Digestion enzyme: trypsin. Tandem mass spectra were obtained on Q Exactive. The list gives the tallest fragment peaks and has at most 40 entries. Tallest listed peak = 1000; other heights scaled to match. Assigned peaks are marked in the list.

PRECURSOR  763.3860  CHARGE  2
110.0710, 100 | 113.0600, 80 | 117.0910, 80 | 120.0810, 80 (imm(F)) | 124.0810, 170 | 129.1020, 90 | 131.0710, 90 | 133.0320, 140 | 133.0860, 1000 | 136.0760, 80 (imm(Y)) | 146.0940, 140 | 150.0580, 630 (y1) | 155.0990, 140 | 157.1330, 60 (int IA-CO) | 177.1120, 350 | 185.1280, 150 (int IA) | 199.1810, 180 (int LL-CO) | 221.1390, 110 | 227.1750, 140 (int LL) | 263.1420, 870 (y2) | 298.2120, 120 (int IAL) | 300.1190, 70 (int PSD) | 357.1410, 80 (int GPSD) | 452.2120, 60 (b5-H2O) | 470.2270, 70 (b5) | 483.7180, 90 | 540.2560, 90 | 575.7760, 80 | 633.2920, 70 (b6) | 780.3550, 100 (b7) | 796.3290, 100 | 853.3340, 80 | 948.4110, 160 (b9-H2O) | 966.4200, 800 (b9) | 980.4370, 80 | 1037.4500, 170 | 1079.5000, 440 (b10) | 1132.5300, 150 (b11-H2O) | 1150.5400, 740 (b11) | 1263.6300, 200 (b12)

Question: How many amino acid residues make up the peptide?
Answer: The peptide is 14 residues long.

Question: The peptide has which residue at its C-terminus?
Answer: It is methionine (M).

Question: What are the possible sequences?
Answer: LGPSDYFGEIALLM (0.99)

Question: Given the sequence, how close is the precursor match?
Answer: The calculated m/z equals 763.3840; accordingly, the error equals +2.6 ppm.

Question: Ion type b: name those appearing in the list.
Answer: b5, b6, b7, b9, b10, b11 and b12.

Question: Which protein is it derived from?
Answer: cAMP-dependent protein kinase type I-alpha regulatory subunit (Prkar1a, Q9DBC7), residues 318 to 331.